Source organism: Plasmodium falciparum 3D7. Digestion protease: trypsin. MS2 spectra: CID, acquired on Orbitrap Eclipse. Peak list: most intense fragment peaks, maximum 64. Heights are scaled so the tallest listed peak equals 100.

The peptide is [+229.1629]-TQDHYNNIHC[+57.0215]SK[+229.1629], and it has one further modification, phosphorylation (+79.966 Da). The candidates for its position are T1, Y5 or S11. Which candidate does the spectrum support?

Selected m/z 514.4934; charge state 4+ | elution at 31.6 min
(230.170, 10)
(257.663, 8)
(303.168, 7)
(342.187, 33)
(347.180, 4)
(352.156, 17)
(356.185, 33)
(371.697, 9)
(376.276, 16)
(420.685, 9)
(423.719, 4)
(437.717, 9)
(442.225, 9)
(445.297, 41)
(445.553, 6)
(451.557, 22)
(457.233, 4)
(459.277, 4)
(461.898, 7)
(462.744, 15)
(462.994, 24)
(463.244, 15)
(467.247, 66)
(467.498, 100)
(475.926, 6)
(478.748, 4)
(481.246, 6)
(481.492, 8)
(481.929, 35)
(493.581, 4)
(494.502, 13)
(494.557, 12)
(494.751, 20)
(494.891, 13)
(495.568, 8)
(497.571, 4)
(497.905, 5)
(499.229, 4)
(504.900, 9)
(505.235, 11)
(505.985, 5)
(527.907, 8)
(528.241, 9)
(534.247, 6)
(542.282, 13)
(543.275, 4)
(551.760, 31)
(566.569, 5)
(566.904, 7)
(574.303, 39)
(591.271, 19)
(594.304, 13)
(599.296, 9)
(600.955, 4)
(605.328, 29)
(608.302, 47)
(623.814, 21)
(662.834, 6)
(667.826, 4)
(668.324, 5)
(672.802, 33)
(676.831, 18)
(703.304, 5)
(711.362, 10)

Modification site S11, peptide [+229.1629]-TQDHYNNIHC[+57.0215]S[+79.9663]K[+229.1629]. When tested against b9^3 at 451.557, b7^2 at 551.760 and b8^2 at 608.302, the placement at S11 holds and the placement at Y5 does not. The ion evidence from b4^2 at 356.185, b3 at 574.303 and b8^2 at 608.302 matches a modified S11 and not a modification on T1.

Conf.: 99%
Identified fragments: 376.276 [y1]; 543.275 [y2]; 703.304 [y3]; 352.156 [y3^2]; 420.685 [y4^2]; 534.247 [y6^2]; 591.271 [y7^2]; 672.802 [y8^2]; 494.557 [y9^3]; 459.277 [b2]; 574.303 [b3]; 711.362 [b4]; 356.185 [b4^2]; 437.717 [b5^2]; 551.760 [b7^2]; 608.302 [b8^2]; 676.831 [b9^2]; 451.557 [b9^3]; 504.900 [b10^3]; 445.297 [y2-H3PO4]; 605.328 [y3-H3PO4]; 303.168 [y3-H3PO4^2]; 371.697 [y4-H3PO4^2]; 542.282 [y7-H3PO4^2]; 623.814 [y8-H3PO4^2]; 347.180 [b4-H2O^2]; 599.296 [b8-H2O^2]; 667.826 [b9-H2O^2]; 668.324 [b9-NH3^2]; 230.170 [cleaved tag]; 494.891 [y9^3 iso1]; 505.235 [b10^3 iso1]